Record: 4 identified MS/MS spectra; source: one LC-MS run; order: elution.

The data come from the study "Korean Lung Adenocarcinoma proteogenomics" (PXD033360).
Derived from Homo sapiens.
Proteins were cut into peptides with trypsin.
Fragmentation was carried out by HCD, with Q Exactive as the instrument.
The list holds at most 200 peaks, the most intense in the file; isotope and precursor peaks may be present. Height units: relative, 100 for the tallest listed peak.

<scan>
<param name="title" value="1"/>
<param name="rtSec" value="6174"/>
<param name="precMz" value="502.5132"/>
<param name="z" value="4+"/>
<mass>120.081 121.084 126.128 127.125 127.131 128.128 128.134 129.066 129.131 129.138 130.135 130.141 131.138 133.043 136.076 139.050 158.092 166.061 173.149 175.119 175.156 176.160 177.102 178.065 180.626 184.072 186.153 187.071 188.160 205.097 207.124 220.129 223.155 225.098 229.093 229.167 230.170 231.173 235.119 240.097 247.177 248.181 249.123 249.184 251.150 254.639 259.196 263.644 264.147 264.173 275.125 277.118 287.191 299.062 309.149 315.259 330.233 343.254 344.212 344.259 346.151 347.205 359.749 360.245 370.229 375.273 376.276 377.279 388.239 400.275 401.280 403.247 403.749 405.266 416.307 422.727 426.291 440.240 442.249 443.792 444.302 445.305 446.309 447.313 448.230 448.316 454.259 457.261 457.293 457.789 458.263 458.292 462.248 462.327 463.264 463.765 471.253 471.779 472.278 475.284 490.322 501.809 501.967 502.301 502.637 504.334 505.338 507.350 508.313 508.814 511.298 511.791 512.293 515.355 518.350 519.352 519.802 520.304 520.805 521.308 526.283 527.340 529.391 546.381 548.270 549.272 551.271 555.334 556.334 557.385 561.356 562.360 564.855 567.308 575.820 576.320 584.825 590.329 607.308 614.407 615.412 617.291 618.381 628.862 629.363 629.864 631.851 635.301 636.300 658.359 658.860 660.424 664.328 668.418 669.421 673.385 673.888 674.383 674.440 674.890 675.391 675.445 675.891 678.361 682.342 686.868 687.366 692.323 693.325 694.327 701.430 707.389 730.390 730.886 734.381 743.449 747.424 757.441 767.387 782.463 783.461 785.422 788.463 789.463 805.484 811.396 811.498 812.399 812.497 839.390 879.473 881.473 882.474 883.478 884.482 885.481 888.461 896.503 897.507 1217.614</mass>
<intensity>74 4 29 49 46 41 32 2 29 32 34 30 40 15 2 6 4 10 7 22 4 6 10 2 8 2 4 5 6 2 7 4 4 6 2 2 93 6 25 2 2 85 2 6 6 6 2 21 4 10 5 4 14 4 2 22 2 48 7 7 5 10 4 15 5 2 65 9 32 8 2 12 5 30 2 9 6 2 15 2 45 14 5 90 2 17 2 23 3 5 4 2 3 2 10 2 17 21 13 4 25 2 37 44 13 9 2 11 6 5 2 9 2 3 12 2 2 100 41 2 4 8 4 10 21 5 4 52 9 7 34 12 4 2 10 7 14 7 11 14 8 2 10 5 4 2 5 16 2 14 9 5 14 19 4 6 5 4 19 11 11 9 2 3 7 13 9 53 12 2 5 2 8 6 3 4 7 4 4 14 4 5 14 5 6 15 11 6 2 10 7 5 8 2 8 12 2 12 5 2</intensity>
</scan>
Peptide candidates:
* (+229.16)-GTC(+57.02)SGFEPHSWRK(+229.16): secure
Modifications: a TMT 6/10/11-plex tag on the N-terminus, carbamidomethylation on C3 and a TMT 6/10/11-plex tag on K13
Matched intensity: 48%
Neutral mass: 2006.024 Da
Annotated peaks:
376.276,y1
805.484,y4
403.247,y4^2
471.779,y5^2
520.304,y6^2
347.205,y6^3
584.825,y7^2
658.359,y8^2
686.868,y9^2
730.390,y10^2
287.191,b1
388.239,b2
548.270,b3
635.301,b4
692.323,b5
839.390,b6
515.355,y2-NH3
701.430,y3-NH3
788.463,y4-NH3
463.264,y5-NH3^2
511.298,y6-H2O^2
511.791,y6-NH3^2
575.820,y7-H2O^2
678.361,y9-NH3^2
370.229,b2-H2O
617.291,b4-H2O
259.196,a1
360.245,a2
607.308,a4
664.328,a5
811.396,a6
120.081,immonium F
133.043,immonium C(cam)
230.170,intact tag
126.128,tag reporter
127.125,tag reporter
127.131,tag reporter
128.128,tag reporter
128.134,tag reporter
129.131,tag reporter
129.138,tag reporter
130.135,tag reporter
130.141,tag reporter
131.138,tag reporter
121.084,immonium F 13C
231.173,intact tag 13C
377.279,y1 13C
403.749,y4^2 13C
463.765,y5-NH3^2 13C
472.278,y5^2 13C
512.293,y6-NH3^2 13C
520.805,y6^2 13C
521.308,y6^2 13C2
549.272,b3 13C
576.320,y7-H2O^2 13C
636.300,b4 13C
658.860,y8^2 13C
687.366,y9^2 13C
693.325,b5 13C
694.327,b5 13C2
730.886,y10^2 13C
789.463,y4-NH3 13C
812.399,a6 13C
Another precursor seems to contribute: (+229.16)-LTIGEGQQHHLGGAK(+229.16) (4+), giving b2 444.302, y2 447.313, y3 504.334, b3 557.385, y4 561.356, b4 614.407, y5 674.440, b5 743.449, y6 811.498

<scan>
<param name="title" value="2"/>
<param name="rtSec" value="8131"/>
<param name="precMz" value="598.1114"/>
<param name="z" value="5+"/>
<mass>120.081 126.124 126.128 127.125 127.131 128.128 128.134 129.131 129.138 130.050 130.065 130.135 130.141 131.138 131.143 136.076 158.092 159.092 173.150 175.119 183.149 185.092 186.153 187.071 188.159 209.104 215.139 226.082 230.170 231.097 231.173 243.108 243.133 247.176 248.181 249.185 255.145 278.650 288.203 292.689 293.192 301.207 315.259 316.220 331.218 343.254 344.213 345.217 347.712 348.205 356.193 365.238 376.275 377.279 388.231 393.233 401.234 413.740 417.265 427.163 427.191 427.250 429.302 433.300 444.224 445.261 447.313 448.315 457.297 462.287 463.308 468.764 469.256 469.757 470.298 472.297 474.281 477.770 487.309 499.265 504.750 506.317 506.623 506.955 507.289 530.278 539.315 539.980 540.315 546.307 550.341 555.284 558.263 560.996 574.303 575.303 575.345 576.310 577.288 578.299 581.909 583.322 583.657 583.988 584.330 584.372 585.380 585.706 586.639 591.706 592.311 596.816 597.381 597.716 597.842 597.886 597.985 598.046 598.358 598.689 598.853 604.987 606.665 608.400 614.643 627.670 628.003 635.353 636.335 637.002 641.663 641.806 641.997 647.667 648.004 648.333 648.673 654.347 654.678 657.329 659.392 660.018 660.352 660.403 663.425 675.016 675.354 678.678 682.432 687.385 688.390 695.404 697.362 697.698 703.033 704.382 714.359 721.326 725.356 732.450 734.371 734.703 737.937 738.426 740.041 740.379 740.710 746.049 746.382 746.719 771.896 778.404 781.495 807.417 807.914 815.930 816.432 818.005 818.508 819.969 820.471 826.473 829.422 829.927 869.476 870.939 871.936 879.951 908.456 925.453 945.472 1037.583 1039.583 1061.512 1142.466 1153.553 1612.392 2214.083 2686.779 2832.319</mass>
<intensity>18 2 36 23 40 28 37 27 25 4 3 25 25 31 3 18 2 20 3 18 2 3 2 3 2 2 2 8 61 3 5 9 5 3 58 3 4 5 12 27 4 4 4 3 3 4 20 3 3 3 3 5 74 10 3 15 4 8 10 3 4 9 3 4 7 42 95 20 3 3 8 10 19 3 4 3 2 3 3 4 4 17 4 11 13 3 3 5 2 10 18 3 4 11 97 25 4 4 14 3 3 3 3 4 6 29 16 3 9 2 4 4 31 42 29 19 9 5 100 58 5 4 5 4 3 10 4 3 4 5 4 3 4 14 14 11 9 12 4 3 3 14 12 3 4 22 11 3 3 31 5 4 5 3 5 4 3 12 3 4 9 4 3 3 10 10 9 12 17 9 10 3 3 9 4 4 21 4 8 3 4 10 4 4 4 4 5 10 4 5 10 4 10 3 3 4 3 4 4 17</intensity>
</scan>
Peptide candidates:
* (+229.16)-NTELEEWLRQEM(+15.99)EVQNQHAK(+229.16): probable
Modifications: a TMT 6/10/11-plex tag on the N-terminus, oxidation on M12 and a TMT 6/10/11-plex tag on K20
Matched intensity: 47%
Neutral mass: 2985.521 Da
Annotated peaks:
376.275,y1
447.313,y2
584.372,y3
292.689,y3^2
826.473,y5
413.740,y5^2
477.770,y6^2
871.936,y12^2
344.213,b1
445.261,b2
574.303,b3
687.385,b4
816.432,b5
945.472,b6
829.422,b11^2
429.302,y2-H2O
695.404,y4-NH3
348.205,y4-NH3^2
469.256,y6-NH3^2
427.250,b2-H2O
316.220,a1
417.265,a2
546.307,a3
659.392,a4
209.104,int(HA)
215.139,int(EL-CO)
231.097,int(TE)
243.108,int(QN)
243.133,int(EL)
584.330,int(WLRQ)
159.092,immonium W
230.170,intact tag
126.124,tag reporter
126.128,tag reporter
127.125,tag reporter
127.131,tag reporter
128.128,tag reporter
128.134,tag reporter
129.131,tag reporter
129.138,tag reporter
130.135,tag reporter
130.141,tag reporter
131.138,tag reporter
131.143,tag reporter
231.173,intact tag 13C
293.192,y3^2 13C
345.217,b1 13C
377.279,y1 13C
448.315,y2 13C
469.757,y6-NH3^2 13C
575.303,b3 13C
576.310,b3 13C2
585.380,y3 13C
688.390,b4 13C
829.927,b11^2 13C

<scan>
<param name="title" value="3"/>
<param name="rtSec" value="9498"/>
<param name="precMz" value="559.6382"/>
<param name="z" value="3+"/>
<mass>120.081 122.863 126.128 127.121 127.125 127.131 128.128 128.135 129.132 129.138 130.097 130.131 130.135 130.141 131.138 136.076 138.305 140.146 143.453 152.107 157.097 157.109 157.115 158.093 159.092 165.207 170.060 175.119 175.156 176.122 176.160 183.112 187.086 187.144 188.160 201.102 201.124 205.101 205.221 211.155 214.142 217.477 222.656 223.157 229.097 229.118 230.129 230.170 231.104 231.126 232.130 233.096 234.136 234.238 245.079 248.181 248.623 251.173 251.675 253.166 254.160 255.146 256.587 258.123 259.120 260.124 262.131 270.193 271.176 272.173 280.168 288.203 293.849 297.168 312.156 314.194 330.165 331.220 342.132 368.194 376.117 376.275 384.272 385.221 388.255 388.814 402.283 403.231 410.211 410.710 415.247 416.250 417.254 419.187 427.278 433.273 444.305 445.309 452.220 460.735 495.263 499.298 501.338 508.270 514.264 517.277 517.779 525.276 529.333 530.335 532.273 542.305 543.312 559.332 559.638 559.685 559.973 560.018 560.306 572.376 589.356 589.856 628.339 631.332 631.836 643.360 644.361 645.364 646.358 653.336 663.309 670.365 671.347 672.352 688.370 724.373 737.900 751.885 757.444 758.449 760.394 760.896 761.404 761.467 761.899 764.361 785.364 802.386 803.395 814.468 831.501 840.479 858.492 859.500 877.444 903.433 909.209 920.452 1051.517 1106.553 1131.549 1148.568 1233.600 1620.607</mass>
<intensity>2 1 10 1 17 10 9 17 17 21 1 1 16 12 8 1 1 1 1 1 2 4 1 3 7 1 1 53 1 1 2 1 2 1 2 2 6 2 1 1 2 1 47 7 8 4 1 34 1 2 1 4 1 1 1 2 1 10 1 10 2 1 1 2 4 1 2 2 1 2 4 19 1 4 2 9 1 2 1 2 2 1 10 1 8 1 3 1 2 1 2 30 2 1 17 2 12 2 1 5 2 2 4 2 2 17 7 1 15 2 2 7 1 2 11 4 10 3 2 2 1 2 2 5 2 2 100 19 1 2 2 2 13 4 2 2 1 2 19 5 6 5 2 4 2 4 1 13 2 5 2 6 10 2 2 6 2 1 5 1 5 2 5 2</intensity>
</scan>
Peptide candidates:
* (+229.16)-WIDLTMEDIRR: secure
Modifications: a TMT 6/10/11-plex tag on the N-terminus
Matched intensity: 78%
Neutral mass: 1675.893 Da
Annotated peaks:
175.119,y1
331.220,y2
444.305,y3
222.656,y3^2
280.168,y4^2
688.370,y5
410.211,y6^2
460.735,y7^2
517.277,y8^2
1148.568,y9
631.332,y10^2
416.250,b1
529.333,b2
644.361,b3
757.444,b4
858.492,b5
1233.600,b8
157.109,y1-H2O
158.093,y1-NH3
314.194,y2-NH3
427.278,y3-NH3
214.142,y3-NH3^2
542.305,y4-NH3
670.365,y5-H2O
671.347,y5-NH3
802.386,y6-NH3
903.433,y7-NH3
452.220,y7-NH3^2
508.270,y8-H2O^2
1131.549,y9-NH3
840.479,b5-H2O
388.255,a1
501.338,a2
559.638,precursor^3
201.124,int(ID-CO)
205.101,int(TM-CO)
229.118,int(ID)
233.096,int(TM)
245.079,int(ED)
270.193,int(IR)
312.156,int(DLT-H2O)
330.165,int(DLT)
376.117,int(MED)
385.221,int(DIR)
514.264,int(EDIR)
159.092,immonium W
230.170,intact tag
126.128,tag reporter
127.121,tag reporter
127.125,tag reporter
127.131,tag reporter
128.128,tag reporter
128.135,tag reporter
129.132,tag reporter
129.138,tag reporter
130.131,tag reporter
130.135,tag reporter
130.141,tag reporter
131.138,tag reporter
176.122,y1 13C
223.157,y3^2 13C
410.710,y6^2 13C
417.254,b1 13C
445.309,y3 13C
517.779,y8^2 13C
530.335,b2 13C
543.312,y4-NH3 13C
559.973,precursor^3 13C
560.306,precursor^3 13C2
631.836,y10^2 13C
645.364,b3 13C
672.352,y5-NH3 13C
758.449,b4 13C
803.395,y6-NH3 13C
859.500,b5 13C

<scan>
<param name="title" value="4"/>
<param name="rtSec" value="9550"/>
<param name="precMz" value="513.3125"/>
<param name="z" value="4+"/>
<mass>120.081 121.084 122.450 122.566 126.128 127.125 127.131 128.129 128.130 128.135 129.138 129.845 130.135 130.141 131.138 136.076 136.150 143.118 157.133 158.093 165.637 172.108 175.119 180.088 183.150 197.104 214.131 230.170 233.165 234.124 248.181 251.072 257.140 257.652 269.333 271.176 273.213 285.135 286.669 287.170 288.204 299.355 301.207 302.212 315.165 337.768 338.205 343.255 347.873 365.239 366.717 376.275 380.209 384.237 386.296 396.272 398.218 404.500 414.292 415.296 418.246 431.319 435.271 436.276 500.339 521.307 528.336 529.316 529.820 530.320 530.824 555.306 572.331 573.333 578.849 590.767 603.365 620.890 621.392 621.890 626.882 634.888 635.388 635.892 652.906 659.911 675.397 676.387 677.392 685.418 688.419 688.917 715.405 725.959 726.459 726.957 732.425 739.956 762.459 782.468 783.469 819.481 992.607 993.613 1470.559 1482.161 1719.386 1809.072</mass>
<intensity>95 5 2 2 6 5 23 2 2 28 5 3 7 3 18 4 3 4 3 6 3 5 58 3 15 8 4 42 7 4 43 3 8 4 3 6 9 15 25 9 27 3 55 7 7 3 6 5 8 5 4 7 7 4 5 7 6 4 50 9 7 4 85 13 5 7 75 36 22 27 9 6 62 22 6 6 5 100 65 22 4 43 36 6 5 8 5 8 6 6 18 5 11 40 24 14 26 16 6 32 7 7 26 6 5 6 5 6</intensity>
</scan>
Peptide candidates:
* (+229.16)-ALNFGLGRPLPLHFLR: secure
Modifications: a TMT 6/10/11-plex tag on the N-terminus
Matched intensity: 64%
Neutral mass: 2049.221 Da
Annotated peaks:
175.119,y1
288.204,y2
435.271,y3
572.331,y4
286.669,y4^2
685.418,y5
782.468,y6
992.607,y8
603.365,y10^2
659.911,y11^2
688.419,y12^2
301.207,b1
414.292,b2
528.336,b3
675.397,b4
732.425,b5
634.888,b10^2
739.956,b12^2
158.093,y1-NH3
271.176,y2-NH3
418.246,y3-NH3
555.306,y4-NH3
715.405,b5-NH3
521.307,b8-NH3^2
273.213,a1
386.296,a2
500.339,a3
214.131,int(GR)
257.140,int(HF-CO)
285.135,int(HF)
384.237,int(GLGR)
398.218,int(LHF)
120.081,immonium F
230.170,intact tag
126.128,tag reporter
127.125,tag reporter
127.131,tag reporter
128.129,tag reporter
128.130,tag reporter
128.135,tag reporter
129.138,tag reporter
130.135,tag reporter
130.141,tag reporter
131.138,tag reporter
121.084,immonium F 13C
287.170,y4^2 13C
302.212,b1 13C
415.296,b2 13C
436.276,y3 13C
573.333,y4 13C
635.388,b10^2 13C
635.892,b10^2 13C2
688.917,y12^2 13C
783.469,y6 13C
993.613,y8 13C